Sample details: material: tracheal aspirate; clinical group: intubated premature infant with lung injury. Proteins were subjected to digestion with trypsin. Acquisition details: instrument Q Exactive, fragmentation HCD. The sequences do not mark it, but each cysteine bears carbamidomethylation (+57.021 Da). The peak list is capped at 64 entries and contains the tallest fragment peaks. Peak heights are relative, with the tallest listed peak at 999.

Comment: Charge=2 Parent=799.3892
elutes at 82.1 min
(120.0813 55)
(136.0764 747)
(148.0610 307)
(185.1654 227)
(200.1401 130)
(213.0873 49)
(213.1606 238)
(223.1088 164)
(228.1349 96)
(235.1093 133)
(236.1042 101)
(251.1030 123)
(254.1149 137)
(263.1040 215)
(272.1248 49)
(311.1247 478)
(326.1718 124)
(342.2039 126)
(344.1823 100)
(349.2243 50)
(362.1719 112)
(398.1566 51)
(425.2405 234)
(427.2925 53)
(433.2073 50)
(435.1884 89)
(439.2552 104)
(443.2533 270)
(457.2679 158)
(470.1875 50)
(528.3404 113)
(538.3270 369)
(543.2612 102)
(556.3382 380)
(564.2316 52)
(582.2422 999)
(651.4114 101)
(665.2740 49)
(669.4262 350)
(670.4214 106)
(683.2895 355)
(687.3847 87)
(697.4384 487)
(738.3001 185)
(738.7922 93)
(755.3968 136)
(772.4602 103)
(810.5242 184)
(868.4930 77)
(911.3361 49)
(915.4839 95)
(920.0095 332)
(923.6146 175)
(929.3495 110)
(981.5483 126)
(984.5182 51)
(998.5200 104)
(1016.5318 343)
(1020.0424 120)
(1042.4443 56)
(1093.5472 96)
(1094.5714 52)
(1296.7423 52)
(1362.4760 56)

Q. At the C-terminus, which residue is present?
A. Glutamate (E)

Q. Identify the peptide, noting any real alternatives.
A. VIETLLMDTPSSYE
Reliability: confident

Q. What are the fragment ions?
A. y5 = 582.2422; immonium Y = 136.0764; y2 = 311.1247; b5 = 556.3382; b5-H2O = 538.3270; y6 = 683.2895; b6 = 669.4262; b9 = 1016.5318; y1 = 148.0610; b4 = 443.2533; b2 = 213.1606; b4-H2O = 425.2405; a2 = 185.1654; SY-CO internal = 223.1088; IETL internal = 457.2679; PSS-H2O internal = 254.1149; b3 = 342.2039; IET-H2O internal = 326.1718; SY internal = 251.1030; a5 = 528.3404; y8 = 929.3495; b9-H2O = 998.5200; b6-H2O = 651.4114; IET internal = 344.1823; b8 = 915.4839; PSSY internal = 435.1884; y9 = 1042.4443; y5-H2O = 564.2316; y3 = 398.1566; PSS internal = 272.1248; y6-H2O = 665.2740

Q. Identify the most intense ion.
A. Peak at m/z 582.2422, assigned y5: the last 5 residues (PSSYE), charge 1+.

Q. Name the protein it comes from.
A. Uteroglobin (SCGB1A1, P11684), residues 30 to 43.

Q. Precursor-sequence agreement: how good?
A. +2.8 ppm, based on a calculated m/z of 799.3869.

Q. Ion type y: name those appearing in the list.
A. y1, y2, y3, y5, y6, y8 and y9.